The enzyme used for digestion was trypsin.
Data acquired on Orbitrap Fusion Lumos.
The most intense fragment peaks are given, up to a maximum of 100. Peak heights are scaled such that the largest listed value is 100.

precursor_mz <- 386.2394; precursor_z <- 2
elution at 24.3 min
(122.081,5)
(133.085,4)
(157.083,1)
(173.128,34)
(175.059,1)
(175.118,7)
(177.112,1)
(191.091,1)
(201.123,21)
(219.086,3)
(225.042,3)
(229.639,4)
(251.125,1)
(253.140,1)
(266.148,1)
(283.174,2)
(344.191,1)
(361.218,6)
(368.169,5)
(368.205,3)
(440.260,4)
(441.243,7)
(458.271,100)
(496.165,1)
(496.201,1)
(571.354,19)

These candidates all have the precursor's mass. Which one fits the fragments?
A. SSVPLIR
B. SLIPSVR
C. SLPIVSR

The peptide is SLIPSVR (B).

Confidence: near certain
What each peak is: 173.128: a2; 175.118: y1; 201.123: b2; 229.639: y4^2+; 344.191: y3-NH3; 361.218: y3; 440.260: y4-H2O; 441.243: y4-NH3; 458.271: y4; 571.354: y5